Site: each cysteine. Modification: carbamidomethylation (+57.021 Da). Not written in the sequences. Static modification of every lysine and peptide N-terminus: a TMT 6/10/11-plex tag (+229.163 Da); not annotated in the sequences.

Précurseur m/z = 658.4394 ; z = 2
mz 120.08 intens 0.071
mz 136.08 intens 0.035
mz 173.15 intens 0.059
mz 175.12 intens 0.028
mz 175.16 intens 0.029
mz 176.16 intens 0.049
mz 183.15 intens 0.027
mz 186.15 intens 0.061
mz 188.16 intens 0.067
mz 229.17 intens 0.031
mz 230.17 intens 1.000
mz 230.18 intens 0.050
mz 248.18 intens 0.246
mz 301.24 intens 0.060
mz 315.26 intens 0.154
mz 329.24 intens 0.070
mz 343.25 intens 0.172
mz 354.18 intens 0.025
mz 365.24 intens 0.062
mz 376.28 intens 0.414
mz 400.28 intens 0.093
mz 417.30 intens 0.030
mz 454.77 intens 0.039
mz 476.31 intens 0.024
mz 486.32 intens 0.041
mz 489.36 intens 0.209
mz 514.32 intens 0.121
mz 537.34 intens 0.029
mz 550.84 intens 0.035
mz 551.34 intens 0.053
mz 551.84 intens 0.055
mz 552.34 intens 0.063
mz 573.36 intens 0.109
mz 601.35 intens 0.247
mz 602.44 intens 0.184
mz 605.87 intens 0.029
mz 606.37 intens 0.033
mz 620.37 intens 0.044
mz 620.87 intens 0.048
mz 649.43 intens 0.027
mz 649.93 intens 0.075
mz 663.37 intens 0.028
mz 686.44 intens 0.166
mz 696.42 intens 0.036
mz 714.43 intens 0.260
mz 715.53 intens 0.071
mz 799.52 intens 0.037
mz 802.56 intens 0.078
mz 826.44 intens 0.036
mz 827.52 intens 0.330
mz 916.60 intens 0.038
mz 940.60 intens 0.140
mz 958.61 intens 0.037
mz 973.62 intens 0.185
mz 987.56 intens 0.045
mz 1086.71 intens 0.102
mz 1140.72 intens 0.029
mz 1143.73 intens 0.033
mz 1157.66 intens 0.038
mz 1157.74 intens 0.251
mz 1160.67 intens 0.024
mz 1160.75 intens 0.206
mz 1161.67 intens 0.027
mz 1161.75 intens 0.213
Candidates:
- LGNSLLLK	99%
Modifications: only the fixed ones; Elemental formula: C55[13C]8H112N12[15N]2O15; Calculated mass: 1314.8641 Da; Precursor error: +0.1 ppm; Bond coverage: 7 of 7; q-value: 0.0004; Precursor neutral mass: 1314.864 Da
Ion assignments: {"tag ion": 230.17, "a1+": 315.26, "b1+": 343.25, "y1+": 376.28, "b2+": 400.28, "a3+": 486.32, "y2+": 489.36, "b3+": 514.32, "a4+": 573.36, "b4+": 601.35, "y3+": 602.44, "parent-H2O++": 649.43, "parent-NH3++": 649.93, "a5+": 686.44, "b5-H2O+": 696.42, "b5+": 714.43, "y4+": 715.53, "a6+": 799.52, "y5+": 802.56, "b6+": 827.52, "y6+": 916.60, "b7+": 940.60, "y7+": 973.62}

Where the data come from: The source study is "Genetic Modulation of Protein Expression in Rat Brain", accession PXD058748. This sample is of Rattus norvegicus origin. Recorded for this sample: material: whole brain. Enzyme used for proteolysis: trypsin. These are HCD spectra acquired on Orbitrap Fusion.